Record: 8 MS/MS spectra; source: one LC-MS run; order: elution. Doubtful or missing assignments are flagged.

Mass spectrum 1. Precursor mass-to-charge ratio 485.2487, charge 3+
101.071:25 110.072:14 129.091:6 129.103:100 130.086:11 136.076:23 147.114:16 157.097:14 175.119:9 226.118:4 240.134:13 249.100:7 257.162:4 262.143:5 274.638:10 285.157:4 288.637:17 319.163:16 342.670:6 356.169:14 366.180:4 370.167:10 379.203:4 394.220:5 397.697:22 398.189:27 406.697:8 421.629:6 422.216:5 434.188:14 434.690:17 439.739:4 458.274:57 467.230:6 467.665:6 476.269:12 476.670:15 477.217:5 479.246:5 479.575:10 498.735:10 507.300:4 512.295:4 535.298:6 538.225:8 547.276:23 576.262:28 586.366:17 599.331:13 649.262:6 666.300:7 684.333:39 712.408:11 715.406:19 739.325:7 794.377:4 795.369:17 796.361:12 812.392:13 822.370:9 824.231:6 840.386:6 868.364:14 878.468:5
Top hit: RH[Oxidation]EHYEKPSVR
Assignment confidence: unlikely
Alternative assignments: RHEH[Oxidation]YEKPSVR (unlikely)
Fragment annotation (top candidate):
Imm-H 110.072
Imm-Y 136.076
y1+ 175.119
y2-NH3+ 257.162
b4++ 288.637
b5++ 370.167
b6++ 434.690
y7++ 439.739
y4+ 458.274
precursor-H2O+++ 479.246
precursor-NH3+++ 479.575
b7++ 498.735
b4+ 576.262
y5+ 586.366
y6+ 715.406
b5+ 739.325
b6+ 868.364
y7+ 878.468

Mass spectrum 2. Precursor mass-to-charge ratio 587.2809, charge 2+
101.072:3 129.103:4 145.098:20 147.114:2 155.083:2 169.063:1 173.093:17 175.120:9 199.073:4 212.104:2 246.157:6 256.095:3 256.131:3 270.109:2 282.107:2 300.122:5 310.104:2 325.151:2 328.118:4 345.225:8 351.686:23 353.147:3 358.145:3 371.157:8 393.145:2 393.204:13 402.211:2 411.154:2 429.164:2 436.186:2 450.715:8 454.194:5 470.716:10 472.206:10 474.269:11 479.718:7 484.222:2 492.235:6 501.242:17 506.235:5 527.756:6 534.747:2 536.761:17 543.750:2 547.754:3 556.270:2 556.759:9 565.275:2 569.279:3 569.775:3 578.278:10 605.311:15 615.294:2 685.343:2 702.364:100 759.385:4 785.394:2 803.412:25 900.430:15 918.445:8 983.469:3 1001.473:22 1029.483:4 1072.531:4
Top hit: TATD[Dehydrated]TPMEVAR
Assignment confidence: possible
Alternative assignments: TAT[Dehydrated]DTPMEVAR (unlikely)
Fragment annotation (top candidate):
a2+ 145.098
b2-H2O+ 155.083
b2+ 173.093
y1+ 175.120
internal TD[Dehydrated] 199.073
y2+ 246.157
b3-H2O+ 256.131
internal ATD[Dehydrated] 270.109
internal TD[Dehydrated]T-H2O 282.107
internal TD[Dehydrated]T 300.122
y3+ 345.225
y6++ 351.686
b4-H2O+ 353.147
internal PME 358.145
b4+ 371.157
y7-H2O++ 393.204
y7++ 402.211
y8++ 450.715
b5-H2O+ 454.194
b5+ 472.206
y4+ 474.269
y9-H2O++ 492.235
y9++ 501.242
y10-H2O++ 527.756
y10++ 536.761
precursor-H2O++ 578.278
y5+ 605.311
y6-NH3+ 685.343
y6+ 702.364
y7-H2O+ 785.394
y7+ 803.412
y8+ 900.430
y9-H2O+ 983.469
y9+ 1001.473

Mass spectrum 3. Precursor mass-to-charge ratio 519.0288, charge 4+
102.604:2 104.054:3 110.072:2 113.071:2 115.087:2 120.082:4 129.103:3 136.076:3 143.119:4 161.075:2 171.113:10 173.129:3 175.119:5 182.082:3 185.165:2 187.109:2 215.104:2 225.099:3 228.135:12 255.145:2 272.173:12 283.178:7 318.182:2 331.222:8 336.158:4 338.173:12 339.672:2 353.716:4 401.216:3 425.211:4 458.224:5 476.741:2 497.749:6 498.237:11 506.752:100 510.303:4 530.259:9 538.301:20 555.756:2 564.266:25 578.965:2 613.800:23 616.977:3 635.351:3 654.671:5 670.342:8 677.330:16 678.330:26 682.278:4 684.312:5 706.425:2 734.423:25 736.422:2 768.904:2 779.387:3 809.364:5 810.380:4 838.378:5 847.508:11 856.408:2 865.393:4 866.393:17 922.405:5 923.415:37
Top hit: SLSHLPVIVDPSH[Oxidation]ATGDRR
Assignment confidence: likely
Fragment annotation:
Imm-H 110.072
a2+ 173.129
y1+ 175.119
internal VD-CO 187.109
internal VD 215.104
internal SH 225.099
b6++ 318.182
y2+ 331.222
y9+++ 338.173
b4+ 425.211
y8++ 458.224
y9-H2O++ 497.749
y9-NH3++ 498.237
y9++ 506.752
a5+ 510.303
b5+ 538.301
y10-NH3++ 555.756
y10++ 564.266
y11++ 613.800
b6+ 635.351
y12++ 670.342
a7+ 706.425
b7+ 734.423
b8+ 847.508

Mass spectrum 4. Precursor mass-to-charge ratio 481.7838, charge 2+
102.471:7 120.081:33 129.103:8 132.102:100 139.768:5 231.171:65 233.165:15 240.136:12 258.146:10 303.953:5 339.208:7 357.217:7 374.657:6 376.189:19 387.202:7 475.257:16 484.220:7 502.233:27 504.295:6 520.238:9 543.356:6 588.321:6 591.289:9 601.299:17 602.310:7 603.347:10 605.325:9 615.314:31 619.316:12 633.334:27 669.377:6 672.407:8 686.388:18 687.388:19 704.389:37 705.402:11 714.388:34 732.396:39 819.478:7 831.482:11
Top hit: EKFDLVVL
Assignment confidence: confident
Precursor error: +4.8 ppm; Residues the ladder does not order: E1-K2, F3-D4, L5-V6
Fragment annotation:
Imm-F 120.081
y1+ 132.102
y2+ 231.171
b2-H2O+ 240.136
b2+ 258.146
internal FDL 376.189
b3-H2O+ 387.202
internal FDLV 475.257
b4-H2O+ 502.233
b4+ 520.238
b5-H2O+ 615.314
b6-H2O+ 714.388
b6+ 732.396

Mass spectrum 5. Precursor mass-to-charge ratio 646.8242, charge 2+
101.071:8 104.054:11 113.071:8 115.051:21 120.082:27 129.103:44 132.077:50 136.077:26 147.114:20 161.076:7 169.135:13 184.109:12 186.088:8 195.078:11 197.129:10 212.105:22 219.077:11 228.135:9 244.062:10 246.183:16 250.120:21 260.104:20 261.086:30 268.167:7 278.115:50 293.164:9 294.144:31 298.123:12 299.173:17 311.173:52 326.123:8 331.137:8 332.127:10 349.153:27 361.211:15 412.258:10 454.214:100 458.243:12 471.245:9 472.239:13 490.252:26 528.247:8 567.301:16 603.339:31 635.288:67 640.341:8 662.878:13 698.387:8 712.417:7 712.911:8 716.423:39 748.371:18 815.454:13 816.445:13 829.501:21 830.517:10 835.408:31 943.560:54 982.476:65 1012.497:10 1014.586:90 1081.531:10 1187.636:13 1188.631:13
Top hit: NPVFSLPD[Dehydrated]MKY
Assignment confidence: likely
Fragment annotation:
Imm-M 104.054
Imm-F 120.082
Imm-Y 136.077
a2+ 184.109
b2-NH3+ 195.078
b2+ 212.105
b3-H2O+ 293.164
b3-NH3+ 294.144
b3+ 311.173
internal PD[Dehydrated]MK 454.214
b4+ 458.243
b5-NH3+ 528.247
y5+ 635.288
y6+ 748.371
y7+ 835.408
y8+ 982.476

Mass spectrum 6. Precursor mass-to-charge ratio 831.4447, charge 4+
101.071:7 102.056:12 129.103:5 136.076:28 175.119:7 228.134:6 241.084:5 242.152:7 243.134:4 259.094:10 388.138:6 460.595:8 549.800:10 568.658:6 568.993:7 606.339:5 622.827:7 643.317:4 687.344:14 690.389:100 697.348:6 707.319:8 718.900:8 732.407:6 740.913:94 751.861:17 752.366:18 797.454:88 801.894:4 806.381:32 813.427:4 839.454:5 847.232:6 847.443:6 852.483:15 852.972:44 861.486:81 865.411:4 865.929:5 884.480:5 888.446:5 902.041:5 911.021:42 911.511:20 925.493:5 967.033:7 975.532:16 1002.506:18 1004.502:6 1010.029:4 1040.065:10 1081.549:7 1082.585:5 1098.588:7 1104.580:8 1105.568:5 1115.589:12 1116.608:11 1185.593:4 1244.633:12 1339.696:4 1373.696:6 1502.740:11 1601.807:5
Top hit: YGYSVHVPVLEEEVQLTPALPVGE[Methyl]EELRR
Assignment confidence: unlikely
Alternative assignments: YGYSVHVPVLEEEVQLTPALPVGEE[Methyl]ELRR (unlikely); YGYSVHVPVLEEEVQLTPALPVGEEE[Methyl]LRR (unlikely); YGYSVHVPVLEEEVQLTPALPVGEEELR[Methyl]R (unlikely)
Fragment annotation (top candidate):
Imm-Q 101.071
Imm-E 102.056
Imm-Y 136.076
y1+ 175.119
internal VQ 228.134
internal EE-H2O 241.084
internal QL 242.152
internal LE 243.134
internal EE 259.094
internal EEE 388.138
y12+++ 460.595
y9++ 549.800
y10++ 606.339
b11++ 622.827
b12++ 687.344
y12++ 690.389
b6+ 707.319
y13-NH3++ 732.407
y13++ 740.913
b13++ 751.861
b13++ isotope 752.366
y14++ 797.454
b7+ 806.381
y15-H2O++ 852.483
y15-NH3++ 852.972
y15++ 861.486
b15++ 865.411
y16++ 911.021
y17-NH3++ 967.033
y17++ 975.532
b9+ 1002.506
y18++ 1040.065
y9-NH3+ 1081.549
y9+ 1098.588
y19++ 1104.580
b10+ 1115.589
b11+ 1244.633
b12+ 1373.696
b13+ 1502.740
b14+ 1601.807

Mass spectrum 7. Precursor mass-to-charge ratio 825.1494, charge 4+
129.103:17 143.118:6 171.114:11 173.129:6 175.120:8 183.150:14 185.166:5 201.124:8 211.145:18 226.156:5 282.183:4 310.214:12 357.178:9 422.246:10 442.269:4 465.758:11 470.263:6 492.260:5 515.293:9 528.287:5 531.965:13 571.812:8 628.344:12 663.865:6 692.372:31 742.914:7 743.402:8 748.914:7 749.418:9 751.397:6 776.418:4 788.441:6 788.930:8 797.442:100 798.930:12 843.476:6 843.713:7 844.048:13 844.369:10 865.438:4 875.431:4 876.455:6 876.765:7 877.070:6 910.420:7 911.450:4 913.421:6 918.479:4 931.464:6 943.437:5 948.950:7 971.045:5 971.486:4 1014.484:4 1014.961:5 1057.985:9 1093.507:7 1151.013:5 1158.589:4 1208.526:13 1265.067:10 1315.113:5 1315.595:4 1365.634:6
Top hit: no reliable match

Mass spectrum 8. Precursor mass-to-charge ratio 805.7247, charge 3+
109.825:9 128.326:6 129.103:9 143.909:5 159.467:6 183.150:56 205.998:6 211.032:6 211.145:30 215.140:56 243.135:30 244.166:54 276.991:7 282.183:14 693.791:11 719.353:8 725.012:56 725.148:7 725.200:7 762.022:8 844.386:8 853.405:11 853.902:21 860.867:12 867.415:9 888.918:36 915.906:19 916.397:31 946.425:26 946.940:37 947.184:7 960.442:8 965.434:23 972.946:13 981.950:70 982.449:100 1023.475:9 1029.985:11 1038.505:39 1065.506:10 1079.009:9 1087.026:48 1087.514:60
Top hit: LEPLADAPFEFTEEIFGGAVPK with a calcium ion in place of two protons (+37.947 Da) (unlocalised)
Assignment confidence: possible
Fragment annotation:
y1-H2O+ 129.103
a2+ 215.140
b2+ 243.135
y2+ 244.166
internal PLA 282.183
y20+++ 725.012
y15-H2O++ 844.386
y15++ 853.405
y15++ isotope 853.902
y16++ 888.918
y17++ 946.425
y18-H2O++ 972.946
y18++ 981.950
y18++ isotope 982.449
y19-NH3++ 1029.985
y19++ 1038.505
y20++ 1087.026

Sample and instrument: Biological source: Desulfofundulus sp. TPOSR. The digesting enzyme was trypsin. Precursors were fragmented using HCD; instrument: Orbitrap Exploris 480.